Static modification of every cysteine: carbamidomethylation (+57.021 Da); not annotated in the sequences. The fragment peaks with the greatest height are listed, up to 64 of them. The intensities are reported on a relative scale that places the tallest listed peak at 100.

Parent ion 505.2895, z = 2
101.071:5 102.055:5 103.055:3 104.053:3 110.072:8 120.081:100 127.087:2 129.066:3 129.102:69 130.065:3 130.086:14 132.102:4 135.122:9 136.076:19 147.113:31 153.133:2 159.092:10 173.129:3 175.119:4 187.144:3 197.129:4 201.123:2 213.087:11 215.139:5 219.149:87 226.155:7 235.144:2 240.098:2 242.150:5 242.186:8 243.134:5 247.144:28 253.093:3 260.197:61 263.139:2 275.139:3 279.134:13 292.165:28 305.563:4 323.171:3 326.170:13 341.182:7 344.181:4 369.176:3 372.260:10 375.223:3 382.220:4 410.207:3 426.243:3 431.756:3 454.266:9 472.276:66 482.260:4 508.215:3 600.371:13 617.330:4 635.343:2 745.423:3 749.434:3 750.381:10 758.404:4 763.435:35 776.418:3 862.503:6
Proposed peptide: FVYKPDLK [99%]
Modified residues: none | Calculated monoisotopic mass: 1008.5644 Da | Error: +0.0 ppm | Cleavages seen: 7 of 7 | Taxon: Mus musculus | Specificity: one end was not made by the enzyme | Order not shown by the fragments: none
Interpreted peaks: 147.113 y1; 260.197 y2; 375.223 y3; 472.276 y4; 600.371 y5; 763.435 y6; 382.220 y6++; 862.503 y7; 431.756 y7++; 247.144 b2; 410.207 b3; 750.381 b6; 129.102 y1-H2O; 130.086 y1-NH3; 242.186 y2-H2O; 454.266 y4-H2O; 745.423 y6-H2O; 219.149 a2; 213.087 internal PD; 226.155 internal KP; 235.144 internal VY-CO; 263.139 internal VY; 292.165 internal YK; 326.170 internal PDL; 341.182 internal KPD; 120.081 imm(F); 136.076 imm(Y)

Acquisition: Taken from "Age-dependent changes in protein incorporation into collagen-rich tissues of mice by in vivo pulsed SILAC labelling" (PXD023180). This sample is of Mus musculus origin. Enzymatic digestion was performed using trypsin. Note that fragmentation was by HCD.